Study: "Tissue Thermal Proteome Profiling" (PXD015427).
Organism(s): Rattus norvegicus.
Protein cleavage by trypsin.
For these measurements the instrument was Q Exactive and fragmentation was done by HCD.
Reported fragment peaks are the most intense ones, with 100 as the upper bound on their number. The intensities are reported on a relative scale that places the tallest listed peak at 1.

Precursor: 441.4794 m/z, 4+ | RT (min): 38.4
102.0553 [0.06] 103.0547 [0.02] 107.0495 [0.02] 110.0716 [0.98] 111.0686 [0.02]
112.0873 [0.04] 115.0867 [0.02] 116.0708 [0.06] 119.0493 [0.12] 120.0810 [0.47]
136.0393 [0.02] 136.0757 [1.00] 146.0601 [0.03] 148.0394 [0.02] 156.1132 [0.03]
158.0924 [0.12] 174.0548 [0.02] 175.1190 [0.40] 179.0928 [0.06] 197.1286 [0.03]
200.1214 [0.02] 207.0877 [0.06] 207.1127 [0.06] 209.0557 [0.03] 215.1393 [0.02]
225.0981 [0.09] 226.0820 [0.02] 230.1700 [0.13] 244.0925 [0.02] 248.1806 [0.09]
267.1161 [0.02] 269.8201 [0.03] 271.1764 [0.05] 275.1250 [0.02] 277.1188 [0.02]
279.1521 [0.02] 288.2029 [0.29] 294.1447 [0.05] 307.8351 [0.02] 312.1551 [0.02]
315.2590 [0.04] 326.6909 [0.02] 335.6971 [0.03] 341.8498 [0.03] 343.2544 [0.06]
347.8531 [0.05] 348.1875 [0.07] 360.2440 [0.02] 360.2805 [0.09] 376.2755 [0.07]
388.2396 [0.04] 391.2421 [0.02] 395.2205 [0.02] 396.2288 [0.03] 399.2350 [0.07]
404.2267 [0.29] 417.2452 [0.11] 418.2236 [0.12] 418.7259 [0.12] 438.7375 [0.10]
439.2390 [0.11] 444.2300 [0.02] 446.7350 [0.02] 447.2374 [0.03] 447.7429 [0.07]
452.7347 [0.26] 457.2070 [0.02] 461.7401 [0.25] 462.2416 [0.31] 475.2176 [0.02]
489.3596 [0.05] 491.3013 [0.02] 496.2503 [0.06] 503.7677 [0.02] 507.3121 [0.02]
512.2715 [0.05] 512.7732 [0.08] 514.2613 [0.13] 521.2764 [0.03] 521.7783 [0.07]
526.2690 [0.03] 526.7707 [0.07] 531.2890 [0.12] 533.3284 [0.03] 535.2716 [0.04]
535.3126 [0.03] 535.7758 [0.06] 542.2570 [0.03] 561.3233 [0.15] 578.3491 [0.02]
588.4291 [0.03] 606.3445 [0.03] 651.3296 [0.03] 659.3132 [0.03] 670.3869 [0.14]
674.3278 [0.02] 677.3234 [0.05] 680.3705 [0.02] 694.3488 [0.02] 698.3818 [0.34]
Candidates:
- [+229.1629]-IW[+31.9898]HHSFYNELR 0.90
Modified residues: a TMT 6/10/11-plex tag on the N-terminus and dioxidation on W2 | Formula: C79[13C]4H116N21[15N]O21 | Monoisotopic mass: 1761.8790 Da | Share of listed intensity explained: 66% | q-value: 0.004 | Neutral mass: 1761.888 Da
Fragment assignments: 102.0553 E immonium; 110.0716 H immonium; 112.0873 R-NH3 immonium; 120.0810 F immonium; 136.0757 Y immonium; 158.0924 y1-NH3; 175.1190 y1; 200.1214 y3-H2O²⁺; 207.0877 int. HS-H2O; 225.0981 int. HS; 226.0820 int. NE-H2O; 230.1700 tag ion; 244.0925 int. NE; 271.1764 y2-NH3; 275.1250 int. HH; 279.1521 b4³⁺; 288.2029 y2; 315.2590 a1; 343.2544 b1; 399.2350 y3-H2O; 417.2452 y3; 418.2236 b4²⁺; 418.7259 b4²⁺ M+1; 452.7347 b5-H2O²⁺; 461.7401 b5²⁺; 514.2613 y4-NH3; 526.2690 b6-H2O²⁺; 531.2890 y4; 533.3284 a2; 535.2716 b6²⁺; 561.3233 b2; 670.3869 a3; 677.3234 y5-NH3; 680.3705 b3-H2O; 694.3488 y5; 698.3818 b3